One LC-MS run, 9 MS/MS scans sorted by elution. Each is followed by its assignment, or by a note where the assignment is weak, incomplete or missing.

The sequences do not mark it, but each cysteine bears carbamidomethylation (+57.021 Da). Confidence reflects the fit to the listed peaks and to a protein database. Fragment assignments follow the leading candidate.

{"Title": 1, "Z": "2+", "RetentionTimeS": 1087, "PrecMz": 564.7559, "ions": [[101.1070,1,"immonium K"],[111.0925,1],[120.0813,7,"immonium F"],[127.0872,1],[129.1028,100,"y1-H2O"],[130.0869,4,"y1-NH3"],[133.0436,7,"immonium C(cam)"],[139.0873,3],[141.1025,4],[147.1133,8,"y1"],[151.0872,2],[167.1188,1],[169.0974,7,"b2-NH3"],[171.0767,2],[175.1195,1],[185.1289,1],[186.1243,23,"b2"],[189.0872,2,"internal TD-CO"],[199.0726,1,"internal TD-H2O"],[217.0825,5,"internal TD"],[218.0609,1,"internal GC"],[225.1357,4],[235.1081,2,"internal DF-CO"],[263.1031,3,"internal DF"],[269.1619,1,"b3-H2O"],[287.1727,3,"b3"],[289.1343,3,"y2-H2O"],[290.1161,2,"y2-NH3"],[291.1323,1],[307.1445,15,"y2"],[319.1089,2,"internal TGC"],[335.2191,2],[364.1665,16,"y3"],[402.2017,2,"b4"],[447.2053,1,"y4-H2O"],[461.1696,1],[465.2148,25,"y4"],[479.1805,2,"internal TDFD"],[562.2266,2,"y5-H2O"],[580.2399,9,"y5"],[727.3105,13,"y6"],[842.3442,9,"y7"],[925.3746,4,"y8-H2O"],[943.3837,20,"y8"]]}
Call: GKTDFDTGCK (75%)
Observed mass: 1127.497 Da

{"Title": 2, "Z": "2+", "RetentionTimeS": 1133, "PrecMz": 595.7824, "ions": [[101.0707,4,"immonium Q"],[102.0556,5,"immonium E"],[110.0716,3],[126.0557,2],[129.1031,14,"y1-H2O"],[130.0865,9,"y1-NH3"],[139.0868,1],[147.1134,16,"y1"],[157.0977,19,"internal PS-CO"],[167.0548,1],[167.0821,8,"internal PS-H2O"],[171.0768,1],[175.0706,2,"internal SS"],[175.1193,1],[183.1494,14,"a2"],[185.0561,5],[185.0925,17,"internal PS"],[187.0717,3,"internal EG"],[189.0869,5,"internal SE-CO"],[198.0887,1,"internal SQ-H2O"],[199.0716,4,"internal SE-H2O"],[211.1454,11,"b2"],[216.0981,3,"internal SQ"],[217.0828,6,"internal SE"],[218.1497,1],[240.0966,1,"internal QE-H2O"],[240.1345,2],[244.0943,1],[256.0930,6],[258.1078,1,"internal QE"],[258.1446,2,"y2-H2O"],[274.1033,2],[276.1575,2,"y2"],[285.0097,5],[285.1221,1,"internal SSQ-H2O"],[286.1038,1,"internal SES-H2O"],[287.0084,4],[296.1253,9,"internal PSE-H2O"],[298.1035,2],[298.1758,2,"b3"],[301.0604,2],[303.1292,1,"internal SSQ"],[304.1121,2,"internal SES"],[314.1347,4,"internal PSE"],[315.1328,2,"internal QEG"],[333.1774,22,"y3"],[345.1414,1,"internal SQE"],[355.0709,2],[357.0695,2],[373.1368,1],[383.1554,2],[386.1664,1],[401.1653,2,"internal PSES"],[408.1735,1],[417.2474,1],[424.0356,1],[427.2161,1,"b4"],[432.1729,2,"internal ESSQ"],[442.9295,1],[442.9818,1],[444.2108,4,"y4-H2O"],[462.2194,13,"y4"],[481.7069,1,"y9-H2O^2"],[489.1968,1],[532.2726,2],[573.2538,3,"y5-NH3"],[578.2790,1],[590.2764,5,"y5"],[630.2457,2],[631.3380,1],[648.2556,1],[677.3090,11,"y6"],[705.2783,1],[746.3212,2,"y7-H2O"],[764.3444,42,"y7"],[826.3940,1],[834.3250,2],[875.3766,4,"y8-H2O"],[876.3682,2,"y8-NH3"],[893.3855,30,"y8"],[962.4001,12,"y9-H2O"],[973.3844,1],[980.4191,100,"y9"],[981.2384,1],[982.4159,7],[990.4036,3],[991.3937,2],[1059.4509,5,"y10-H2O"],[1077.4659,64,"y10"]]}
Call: LPSESSQEGEK (75%)
Observed mass: 1189.550 Da

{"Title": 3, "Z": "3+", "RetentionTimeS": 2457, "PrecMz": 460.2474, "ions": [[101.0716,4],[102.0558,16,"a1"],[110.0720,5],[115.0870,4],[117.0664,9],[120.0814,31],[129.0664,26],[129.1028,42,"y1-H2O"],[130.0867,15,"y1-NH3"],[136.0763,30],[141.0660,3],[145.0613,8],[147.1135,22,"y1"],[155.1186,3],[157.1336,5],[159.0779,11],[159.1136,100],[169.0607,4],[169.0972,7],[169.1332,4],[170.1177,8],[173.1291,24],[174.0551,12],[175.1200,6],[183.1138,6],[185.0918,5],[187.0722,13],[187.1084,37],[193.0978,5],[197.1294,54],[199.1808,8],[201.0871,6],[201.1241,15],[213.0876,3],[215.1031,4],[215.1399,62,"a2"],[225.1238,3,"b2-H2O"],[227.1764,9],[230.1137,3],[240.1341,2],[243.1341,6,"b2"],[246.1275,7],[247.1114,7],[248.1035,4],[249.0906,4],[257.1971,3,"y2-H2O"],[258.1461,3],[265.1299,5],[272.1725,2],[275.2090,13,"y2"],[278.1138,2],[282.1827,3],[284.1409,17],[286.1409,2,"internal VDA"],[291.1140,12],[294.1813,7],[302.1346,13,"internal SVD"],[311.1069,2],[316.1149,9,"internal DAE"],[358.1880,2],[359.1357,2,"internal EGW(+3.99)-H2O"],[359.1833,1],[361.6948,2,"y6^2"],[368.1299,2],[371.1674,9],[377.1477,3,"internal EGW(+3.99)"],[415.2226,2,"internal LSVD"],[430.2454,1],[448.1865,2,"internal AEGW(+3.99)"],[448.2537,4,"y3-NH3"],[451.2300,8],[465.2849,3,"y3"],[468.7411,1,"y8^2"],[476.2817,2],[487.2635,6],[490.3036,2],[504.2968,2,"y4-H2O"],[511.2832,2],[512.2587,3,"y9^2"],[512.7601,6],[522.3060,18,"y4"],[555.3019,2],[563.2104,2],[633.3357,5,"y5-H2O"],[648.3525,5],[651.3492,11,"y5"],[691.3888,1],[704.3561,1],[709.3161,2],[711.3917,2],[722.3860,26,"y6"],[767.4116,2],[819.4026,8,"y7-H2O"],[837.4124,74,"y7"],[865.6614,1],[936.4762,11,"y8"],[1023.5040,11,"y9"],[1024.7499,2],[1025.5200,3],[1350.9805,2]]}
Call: EILSVDAEGW(+3.99)KK (90%)
Molecular formula: C61H99N15O21; Theoretical neutral mass: 1377.7140 Da; Mass error: +4.6 ppm; Observed mass: 1377.720 Da

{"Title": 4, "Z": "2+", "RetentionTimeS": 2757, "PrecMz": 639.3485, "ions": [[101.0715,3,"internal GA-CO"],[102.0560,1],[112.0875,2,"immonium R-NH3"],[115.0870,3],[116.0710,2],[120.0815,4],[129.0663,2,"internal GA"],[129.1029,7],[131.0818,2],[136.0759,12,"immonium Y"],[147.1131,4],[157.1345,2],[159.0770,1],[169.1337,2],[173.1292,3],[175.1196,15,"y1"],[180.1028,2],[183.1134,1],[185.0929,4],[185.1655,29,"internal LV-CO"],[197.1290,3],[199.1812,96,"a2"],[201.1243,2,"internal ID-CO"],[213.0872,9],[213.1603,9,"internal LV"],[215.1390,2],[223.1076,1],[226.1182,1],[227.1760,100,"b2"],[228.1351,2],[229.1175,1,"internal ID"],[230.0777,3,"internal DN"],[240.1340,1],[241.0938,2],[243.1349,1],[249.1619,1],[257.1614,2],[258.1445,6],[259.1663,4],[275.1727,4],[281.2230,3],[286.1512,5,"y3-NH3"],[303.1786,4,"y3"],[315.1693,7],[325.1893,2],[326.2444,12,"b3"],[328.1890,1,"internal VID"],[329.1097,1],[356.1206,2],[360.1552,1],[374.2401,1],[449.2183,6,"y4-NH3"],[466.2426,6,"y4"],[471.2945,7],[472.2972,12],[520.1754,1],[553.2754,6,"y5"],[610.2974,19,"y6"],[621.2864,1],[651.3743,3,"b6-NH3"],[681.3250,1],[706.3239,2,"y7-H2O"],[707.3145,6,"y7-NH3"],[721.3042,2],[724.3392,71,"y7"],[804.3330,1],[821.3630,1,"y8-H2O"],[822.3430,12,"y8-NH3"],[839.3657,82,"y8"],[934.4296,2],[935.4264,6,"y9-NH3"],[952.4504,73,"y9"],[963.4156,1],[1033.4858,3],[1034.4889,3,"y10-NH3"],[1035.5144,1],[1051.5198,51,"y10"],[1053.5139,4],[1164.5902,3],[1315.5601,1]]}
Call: LLVIDNGSYGAR (99%)
Molecular formula: C56H92N16O18; Theoretical neutral mass: 1276.6776 Da; Mass error: +3.8 ppm; Observed mass: 1276.682 Da

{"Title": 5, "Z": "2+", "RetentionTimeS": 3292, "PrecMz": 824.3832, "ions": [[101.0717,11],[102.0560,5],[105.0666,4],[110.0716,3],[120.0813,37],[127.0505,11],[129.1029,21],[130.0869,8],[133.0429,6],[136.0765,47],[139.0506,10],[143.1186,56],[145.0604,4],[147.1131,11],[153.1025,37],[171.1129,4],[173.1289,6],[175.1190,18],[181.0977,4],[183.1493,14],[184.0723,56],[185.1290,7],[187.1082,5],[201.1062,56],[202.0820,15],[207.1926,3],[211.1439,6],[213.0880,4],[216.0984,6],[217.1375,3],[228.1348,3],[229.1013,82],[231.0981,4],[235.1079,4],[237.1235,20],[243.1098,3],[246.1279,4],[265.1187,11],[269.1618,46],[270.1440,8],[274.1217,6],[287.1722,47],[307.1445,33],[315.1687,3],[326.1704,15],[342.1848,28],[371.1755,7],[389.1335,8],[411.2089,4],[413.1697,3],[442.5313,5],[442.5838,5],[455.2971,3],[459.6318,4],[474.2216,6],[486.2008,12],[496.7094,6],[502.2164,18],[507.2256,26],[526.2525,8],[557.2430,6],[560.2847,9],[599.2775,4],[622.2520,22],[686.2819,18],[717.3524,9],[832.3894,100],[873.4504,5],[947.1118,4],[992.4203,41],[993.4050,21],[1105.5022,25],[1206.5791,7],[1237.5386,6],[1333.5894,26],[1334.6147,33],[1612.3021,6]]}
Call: unknown
Observed mass: 1646.752 Da

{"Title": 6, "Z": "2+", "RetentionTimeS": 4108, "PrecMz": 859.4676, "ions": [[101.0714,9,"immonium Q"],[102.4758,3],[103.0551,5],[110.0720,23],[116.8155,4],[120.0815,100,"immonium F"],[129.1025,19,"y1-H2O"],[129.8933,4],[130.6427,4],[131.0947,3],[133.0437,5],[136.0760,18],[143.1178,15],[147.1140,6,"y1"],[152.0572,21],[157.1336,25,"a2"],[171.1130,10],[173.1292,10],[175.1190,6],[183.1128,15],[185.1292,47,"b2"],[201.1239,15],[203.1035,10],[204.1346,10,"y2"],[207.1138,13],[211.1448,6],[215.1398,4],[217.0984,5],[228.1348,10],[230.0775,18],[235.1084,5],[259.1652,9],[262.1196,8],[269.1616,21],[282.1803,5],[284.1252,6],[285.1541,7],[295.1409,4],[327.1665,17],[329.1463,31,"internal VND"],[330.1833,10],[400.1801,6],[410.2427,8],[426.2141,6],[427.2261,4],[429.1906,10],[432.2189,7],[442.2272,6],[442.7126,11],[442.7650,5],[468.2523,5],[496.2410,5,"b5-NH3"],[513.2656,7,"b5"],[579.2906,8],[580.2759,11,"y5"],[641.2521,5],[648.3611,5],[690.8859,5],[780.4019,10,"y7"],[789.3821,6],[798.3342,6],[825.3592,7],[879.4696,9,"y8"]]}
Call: LAVNDVVQVTVFNN(+0.98)GK (50%)
Observed mass: 1716.921 Da

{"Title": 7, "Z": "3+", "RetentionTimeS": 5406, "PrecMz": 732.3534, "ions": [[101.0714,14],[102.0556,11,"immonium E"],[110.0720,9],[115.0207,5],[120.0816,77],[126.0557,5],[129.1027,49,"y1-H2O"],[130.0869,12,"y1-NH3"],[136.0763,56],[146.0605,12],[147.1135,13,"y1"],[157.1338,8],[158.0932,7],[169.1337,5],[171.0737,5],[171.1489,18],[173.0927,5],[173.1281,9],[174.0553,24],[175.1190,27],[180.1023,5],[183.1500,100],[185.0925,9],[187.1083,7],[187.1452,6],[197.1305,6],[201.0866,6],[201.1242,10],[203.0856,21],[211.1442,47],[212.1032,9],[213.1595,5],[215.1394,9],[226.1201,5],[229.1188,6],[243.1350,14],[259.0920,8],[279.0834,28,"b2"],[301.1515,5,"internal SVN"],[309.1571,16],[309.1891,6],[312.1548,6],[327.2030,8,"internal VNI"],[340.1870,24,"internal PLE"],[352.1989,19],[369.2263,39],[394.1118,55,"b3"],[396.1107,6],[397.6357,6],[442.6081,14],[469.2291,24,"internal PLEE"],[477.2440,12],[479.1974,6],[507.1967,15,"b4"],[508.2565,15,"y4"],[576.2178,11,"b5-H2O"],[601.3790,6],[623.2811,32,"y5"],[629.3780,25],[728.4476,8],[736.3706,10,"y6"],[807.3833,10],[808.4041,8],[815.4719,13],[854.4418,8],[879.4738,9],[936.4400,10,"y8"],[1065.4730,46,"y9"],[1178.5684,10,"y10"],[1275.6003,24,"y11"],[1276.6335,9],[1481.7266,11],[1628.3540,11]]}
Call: MM(+15.99)DLSVNIPLEEALDNGW(+3.99)K (50%) / M(+15.99)MDLSVNIPLEEALDNGW(+3.99)K (40%)
Observed mass: 2194.038 Da

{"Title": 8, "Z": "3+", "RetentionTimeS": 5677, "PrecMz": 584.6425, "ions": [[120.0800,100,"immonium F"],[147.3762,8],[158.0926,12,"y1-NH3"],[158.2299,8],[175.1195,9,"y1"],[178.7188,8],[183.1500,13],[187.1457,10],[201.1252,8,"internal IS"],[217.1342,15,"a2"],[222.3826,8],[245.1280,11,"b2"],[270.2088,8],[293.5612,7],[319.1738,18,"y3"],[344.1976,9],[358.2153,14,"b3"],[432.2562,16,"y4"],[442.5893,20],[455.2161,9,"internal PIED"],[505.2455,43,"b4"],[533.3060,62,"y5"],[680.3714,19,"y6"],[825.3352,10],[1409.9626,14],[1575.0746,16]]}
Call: PFLM(+15.99)PIEDIFTISGR (99%)
Molecular formula: C81H126N18O23S; Theoretical neutral mass: 1750.8964 Da; Mass error: +5.3 ppm; Observed mass: 1750.906 Da

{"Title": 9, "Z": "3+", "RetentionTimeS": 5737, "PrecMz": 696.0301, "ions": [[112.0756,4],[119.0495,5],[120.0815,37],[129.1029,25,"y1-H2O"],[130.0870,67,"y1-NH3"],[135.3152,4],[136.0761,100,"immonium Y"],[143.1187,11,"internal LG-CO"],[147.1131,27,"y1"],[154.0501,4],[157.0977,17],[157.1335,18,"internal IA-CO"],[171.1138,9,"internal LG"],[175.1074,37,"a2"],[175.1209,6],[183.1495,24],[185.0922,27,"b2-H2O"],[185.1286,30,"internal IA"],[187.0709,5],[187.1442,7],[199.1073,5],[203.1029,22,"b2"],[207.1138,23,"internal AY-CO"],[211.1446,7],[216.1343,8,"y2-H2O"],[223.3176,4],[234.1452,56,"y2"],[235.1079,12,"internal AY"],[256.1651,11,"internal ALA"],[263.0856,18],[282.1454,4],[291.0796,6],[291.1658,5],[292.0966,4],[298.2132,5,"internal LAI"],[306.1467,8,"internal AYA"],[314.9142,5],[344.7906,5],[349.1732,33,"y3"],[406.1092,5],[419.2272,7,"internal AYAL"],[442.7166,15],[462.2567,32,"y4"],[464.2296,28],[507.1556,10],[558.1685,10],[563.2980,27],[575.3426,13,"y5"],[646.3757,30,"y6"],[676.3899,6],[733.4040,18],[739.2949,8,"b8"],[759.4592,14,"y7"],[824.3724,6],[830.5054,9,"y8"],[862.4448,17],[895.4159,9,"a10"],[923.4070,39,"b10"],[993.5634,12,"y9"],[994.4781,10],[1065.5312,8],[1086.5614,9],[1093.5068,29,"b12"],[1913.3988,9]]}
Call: TTLGGDDGIAVAYALAILDSK + a sodium ion in place of a proton (+21.982 Da) (site open) (90%)
Observed mass: 2085.068 Da

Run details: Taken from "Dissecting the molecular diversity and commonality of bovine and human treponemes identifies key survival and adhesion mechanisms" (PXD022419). Sample details: organism: Treponema sp. T19; material: cell pellet. Proteolysis: trypsin. The instrument in this experiment was Q Exactive.